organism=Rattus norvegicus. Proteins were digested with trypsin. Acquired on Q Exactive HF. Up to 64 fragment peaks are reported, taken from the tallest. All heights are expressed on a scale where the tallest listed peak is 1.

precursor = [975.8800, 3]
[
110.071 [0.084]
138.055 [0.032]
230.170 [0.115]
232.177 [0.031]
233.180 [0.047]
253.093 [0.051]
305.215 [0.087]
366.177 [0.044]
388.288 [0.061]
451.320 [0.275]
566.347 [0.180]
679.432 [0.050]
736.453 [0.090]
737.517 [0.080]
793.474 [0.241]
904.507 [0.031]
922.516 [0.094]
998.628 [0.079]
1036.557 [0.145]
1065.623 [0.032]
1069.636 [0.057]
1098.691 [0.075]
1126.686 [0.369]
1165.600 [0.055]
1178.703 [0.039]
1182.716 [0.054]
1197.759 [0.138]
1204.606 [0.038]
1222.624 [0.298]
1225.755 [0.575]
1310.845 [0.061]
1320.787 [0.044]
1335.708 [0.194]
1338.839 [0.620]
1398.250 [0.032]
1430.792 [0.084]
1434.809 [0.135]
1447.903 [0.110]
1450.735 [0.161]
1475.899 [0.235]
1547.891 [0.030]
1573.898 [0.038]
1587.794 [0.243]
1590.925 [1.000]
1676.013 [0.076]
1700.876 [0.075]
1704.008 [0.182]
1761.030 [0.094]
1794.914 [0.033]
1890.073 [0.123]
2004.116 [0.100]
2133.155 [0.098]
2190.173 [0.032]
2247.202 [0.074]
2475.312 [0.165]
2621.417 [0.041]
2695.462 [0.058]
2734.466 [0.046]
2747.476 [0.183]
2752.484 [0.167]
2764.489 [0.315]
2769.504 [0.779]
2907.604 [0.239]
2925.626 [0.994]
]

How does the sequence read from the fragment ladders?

From precursor m/z 975.8800 and charge 3+, the neutral mass comes to 2924.618 Da.

The y series is read from the C-terminus and starts from water plus a proton (19.018):
y1 451.320: +432.302 = K(+304.21)
y2 566.347: +115.027 = D
y3 679.432: +113.085 = L/I
y4 736.453: +57.021 = G
y5 793.474: +57.021 = G
y6 922.516: +129.042 = E
y7 1036.557: +114.041 = N
y8 1165.600: +129.043 = E
y9 1222.624: +57.024 = G
y10 1335.708: +113.084 = L/I
y11 1450.735: +115.027 = D
y12 1587.794: +137.059 = H
y13 1700.876: +113.082 = L/I
From: last y ion; to: whole peptide (MH+); difference: 1224.75 = an open gap

In the b series, reading runs from the N-terminus and begins at a proton (1.007):
b1 737.517: +736.510 = K(+304.21) with the terminal +304.21
b3 998.628: +261.111 = a gap that fits F + N (order open)
b4 1126.686: +128.058 = Q
b5 1225.755: +99.069 = V
b6 1338.839: +113.084 = L/I
b7 1475.899: +137.060 = H
b8 1590.925: +115.026 = D
b9 1704.008: +113.083 = L/I
b10 1761.030: +57.022 = G
b11 1890.073: +129.043 = E
b12 2004.116: +114.043 = N
b13 2133.155: +129.039 = E
b14 2190.173: +57.018 = G
b15 2247.202: +57.029 = G
b17 2475.312: +228.110 = a gap that fits D + L/I, or E + V, or M + P (order open)
From the last b ion up to MH+ less water: 432.30 = K(+304.21)

So far the sequence reads [TMTpro]-K[TMTpro][261.111 Da]QVLHDLGENEGGLDK[TMTpro], with masses in place of the unread parts. Leu and Ile weigh the same, so both are written L.

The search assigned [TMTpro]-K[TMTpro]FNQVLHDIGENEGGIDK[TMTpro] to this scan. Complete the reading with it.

261.111 Da is FN, whose residues add up to 261.111.
Calculated mass 2924.618 Da; observed 2924.618 Da.

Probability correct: 99%
Fragment annotation:
- imm(H), 110.071
- internal-HD, 253.093
- intact tag, 305.215
- internal-LHD, 366.177
- y1, 451.320
- y2, 566.347
- y3, 679.432
- y4, 736.453
- b1, 737.517
- y5, 793.474
- y6-H2O, 904.507
- y6, 922.516
- b3, 998.628
- y7, 1036.557
- a4, 1098.691
- b4, 1126.686
- y8, 1165.600
- a5, 1197.759
- y9-H2O, 1204.606
- y9, 1222.624
- b5, 1225.755
- a6, 1310.845
- y10, 1335.708
- b6, 1338.839
- a7, 1447.903
- y11, 1450.735
- b7, 1475.899
- b8-NH3, 1573.898
- y12, 1587.794
- b8, 1590.925
- a9, 1676.013
- y13, 1700.876
- b9, 1704.008
- b10, 1761.030
- b11, 1890.073
- b12, 2004.116
- b13, 2133.155
- b14, 2190.173
- b15, 2247.202
- b17, 2475.312
- prec, 2925.626